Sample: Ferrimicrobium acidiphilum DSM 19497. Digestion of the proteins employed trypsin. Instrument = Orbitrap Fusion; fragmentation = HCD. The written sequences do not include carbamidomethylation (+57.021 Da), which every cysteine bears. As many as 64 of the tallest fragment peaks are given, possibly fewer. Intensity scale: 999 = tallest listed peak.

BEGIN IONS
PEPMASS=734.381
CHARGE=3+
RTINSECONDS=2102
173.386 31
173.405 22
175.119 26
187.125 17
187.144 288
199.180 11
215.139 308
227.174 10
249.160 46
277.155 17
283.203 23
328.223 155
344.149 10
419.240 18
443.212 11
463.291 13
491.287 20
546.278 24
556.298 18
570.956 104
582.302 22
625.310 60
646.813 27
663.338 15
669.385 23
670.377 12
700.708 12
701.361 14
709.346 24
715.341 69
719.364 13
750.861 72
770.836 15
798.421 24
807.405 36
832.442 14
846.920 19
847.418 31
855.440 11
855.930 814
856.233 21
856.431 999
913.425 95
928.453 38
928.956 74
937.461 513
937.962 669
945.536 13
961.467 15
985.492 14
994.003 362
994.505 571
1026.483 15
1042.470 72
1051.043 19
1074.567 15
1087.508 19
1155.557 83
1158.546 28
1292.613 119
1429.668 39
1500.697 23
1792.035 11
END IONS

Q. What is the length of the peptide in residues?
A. Residues: 18.

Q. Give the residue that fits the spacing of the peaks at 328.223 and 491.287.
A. Gap of 163.064 observed, consistent with residue mass 163.063 for tyrosine (Y).

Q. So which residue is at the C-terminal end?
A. The residue is arginine (R).

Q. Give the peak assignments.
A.
y1 +R	175.119
y4 +SFH	546.278
y5 +Y	709.346
y7 +GF	913.425
y8 +E	1042.470
y9 +L	1155.557
y10 +H	1292.613
y10++	646.813
y11 +H	1429.668
y11++	715.341
y12 +A	1500.697
y12++	750.861
y13++ +I	807.405
y14++ +P	855.930
y15++ +Y	937.461
y15+++	625.310
y16++ +I	994.003
b2 +TL	215.139
b3 +I	328.223
b4 +Y	491.287
y14-H2O++	846.920
y14-NH3++	847.418
y15-H2O++	928.453
y15-NH3++	928.956
y16-NH3++	985.492
a2	187.144
a4	463.291
LI-CO internal	199.180
LI internal	227.174
IY-CO internal	249.160
IY internal	277.155
PIAH internal	419.240
PIAHH internal	556.298
PIAHHL internal	669.385
y14++ 13C	856.431
y15++ 13C	937.962
y16++ 13C	994.505

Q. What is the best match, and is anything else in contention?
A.
  TLIYPIAHHLEGFYSFHR (confident, 99%)